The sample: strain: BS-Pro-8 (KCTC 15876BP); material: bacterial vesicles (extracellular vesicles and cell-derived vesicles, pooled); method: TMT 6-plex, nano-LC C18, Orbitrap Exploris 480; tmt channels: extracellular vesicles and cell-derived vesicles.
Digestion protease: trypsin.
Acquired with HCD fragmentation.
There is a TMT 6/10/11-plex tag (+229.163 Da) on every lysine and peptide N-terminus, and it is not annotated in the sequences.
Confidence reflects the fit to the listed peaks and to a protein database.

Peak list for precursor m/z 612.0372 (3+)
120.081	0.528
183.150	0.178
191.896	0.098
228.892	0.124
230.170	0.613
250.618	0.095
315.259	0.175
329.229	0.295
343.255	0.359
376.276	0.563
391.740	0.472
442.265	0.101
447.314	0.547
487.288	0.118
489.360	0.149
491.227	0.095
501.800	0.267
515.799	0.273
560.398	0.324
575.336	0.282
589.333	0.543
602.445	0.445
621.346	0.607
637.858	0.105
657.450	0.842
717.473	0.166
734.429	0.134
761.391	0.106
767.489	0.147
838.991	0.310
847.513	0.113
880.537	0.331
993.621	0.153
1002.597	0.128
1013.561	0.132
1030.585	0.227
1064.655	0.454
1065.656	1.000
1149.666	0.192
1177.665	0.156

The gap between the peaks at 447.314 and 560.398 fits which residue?
That is a gap of 113.084, so it matches leucine or isoleucine (L/I) (residue mass 113.084).

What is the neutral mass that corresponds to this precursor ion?
That works out to 1833.090 Da: (m/z − 1.00728) × 3.

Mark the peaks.
imm. F at 120.081; tag ion at 230.170; a1 at 315.259; y4²⁺ at 329.229; b1 at 343.255; y1 at 376.276; b5²⁺ at 391.740; b6²⁺ at 442.265; y2 at 447.314; b7²⁺ at 515.799; y3 at 560.398; b8²⁺ at 589.333; b9²⁺ at 637.858; y4 at 657.450; a7 at 1002.597; b7-NH3 at 1013.561; b7 at 1030.585; a8 at 1149.666; b8 at 1177.665

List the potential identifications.
LRPADTFFPLAK (0.99)

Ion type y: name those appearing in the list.
y1, y2, y3 and y4.

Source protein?
Aldo/keto reductase (HWN39_08515, A0A7Y7QGI1), residues 214 to 225 (not unique: other genes encoding it, 2).

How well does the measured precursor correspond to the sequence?
Computed m/z 612.0379, giving -1.1 ppm error.